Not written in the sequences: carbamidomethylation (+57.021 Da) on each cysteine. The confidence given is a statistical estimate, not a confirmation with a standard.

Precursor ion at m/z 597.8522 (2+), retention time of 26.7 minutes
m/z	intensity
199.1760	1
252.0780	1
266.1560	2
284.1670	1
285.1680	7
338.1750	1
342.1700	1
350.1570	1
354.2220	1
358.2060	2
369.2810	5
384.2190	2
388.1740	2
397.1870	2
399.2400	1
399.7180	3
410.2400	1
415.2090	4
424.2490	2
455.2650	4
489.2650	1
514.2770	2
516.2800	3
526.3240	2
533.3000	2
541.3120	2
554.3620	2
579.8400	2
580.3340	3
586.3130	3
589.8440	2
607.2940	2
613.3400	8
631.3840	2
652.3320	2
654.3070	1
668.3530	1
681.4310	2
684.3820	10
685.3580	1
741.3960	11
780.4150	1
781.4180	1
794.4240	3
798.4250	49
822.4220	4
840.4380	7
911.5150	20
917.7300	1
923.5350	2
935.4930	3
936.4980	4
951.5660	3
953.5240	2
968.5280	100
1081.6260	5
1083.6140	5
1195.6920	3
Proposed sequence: LLGLGGAVVMHK (99%)
PTMs: none
Elemental formula: C54H95N15O13S
Precursor mass error: -4.7 ppm
Intensity explained: 68%
Protein: DUF2433 domain-containing protein (PDIGIT_LOCUS5062, A0A9W4XHE6)
Location: 198-209
Precursor neutral mass: 1193.690 Da
Explained peaks:
ion	m/z
a2	199.1760
y2	284.1670
y8++	399.7180
y3	415.2090
y4	514.2770
y11++	541.3120
y5	613.3400
b8	681.4310
y6	684.3820
y7	741.3960
y8-NH3	781.4180
y8	798.4250
y9	911.5150
y10	968.5280
y11	1081.6260

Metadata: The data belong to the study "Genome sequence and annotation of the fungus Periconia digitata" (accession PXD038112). The biological source of the sample is Periconia digitata. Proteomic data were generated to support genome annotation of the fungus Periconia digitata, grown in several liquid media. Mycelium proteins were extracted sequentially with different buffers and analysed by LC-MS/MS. Conditions of this sample: strain: Y3 (CNCM I-4278); material: mycelium. Protease: trypsin. The mass spectrometer used for acquisition was timsTOF Pro.